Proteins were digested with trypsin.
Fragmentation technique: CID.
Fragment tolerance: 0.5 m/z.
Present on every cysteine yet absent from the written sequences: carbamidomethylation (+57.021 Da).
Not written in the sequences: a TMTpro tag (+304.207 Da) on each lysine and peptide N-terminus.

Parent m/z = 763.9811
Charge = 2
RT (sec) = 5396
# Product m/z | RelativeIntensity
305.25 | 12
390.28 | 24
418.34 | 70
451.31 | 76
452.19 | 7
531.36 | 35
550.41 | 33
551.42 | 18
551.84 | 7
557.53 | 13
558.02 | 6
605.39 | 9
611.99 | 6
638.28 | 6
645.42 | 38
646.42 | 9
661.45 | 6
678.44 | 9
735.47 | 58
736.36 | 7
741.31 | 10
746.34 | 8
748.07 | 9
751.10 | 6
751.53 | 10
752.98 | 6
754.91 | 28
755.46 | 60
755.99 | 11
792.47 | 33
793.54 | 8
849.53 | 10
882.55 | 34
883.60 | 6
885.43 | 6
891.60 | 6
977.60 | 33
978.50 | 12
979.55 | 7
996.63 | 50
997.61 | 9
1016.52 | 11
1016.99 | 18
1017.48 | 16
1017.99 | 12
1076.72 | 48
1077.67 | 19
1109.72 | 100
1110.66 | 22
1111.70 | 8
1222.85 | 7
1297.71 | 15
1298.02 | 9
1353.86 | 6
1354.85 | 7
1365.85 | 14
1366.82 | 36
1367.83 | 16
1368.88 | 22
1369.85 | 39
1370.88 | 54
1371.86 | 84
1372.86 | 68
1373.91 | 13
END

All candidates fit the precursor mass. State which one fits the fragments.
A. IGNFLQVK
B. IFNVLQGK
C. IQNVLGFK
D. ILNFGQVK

Answer: D

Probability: 98%
Fragment annotation:
390.28  a1
418.34  b1
451.31  y1
452.19  y1 iso1
531.36  b2
550.41  y2
645.42  b3
646.42  b3 iso1
661.45  y3-NH3
678.44  y3
735.47  y4
736.36  y4 iso1
755.46  precursor-H2O 2+
792.47  b4
793.54  b4 iso1
849.53  b5
882.55  y5
883.60  y5 iso1
977.60  b6
978.50  b6 iso1
996.63  y6
997.61  y6 iso1
1076.72  b7
1077.67  b7 iso1
1109.72  y7
1110.66  y7 iso1